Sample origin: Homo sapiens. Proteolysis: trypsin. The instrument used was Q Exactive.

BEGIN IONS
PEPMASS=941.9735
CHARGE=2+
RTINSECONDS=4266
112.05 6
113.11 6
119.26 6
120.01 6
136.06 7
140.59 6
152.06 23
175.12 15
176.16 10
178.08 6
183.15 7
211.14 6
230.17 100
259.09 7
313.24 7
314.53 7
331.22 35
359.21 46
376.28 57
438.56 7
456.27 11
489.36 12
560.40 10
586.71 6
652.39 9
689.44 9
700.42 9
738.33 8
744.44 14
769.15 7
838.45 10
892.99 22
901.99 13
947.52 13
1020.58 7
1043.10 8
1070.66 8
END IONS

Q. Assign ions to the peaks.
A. 230.17 cleaved tag | 376.28 y1 | 359.21 b1 | 331.22 a1 | 892.99 prec-98^2 | 947.52 y6 | 489.36 y2 | 456.27 b2 | 560.40 y3 | 838.45 b6-98 | 652.39 b4-98 | 689.44 y4 | 183.15 int(PL-28) | 259.09 int(EE) | 211.14 int(PL)

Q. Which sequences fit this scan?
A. [TMT6plex]-EPLT[Phospho]ADEEEALK[TMT6plex] (confident, 99%)

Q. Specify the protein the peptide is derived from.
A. Bromodomain adjacent to zinc finger domain protein 1A (BAZ1A, Q9NRL2), residues 768 to 779.

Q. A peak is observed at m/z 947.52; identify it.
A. Assignment for m/z 947.52: y6, i.e. the last 6 residues (EEEALK), charge 1+.

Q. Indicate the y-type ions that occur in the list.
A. y1, y2, y3, y4 and y6.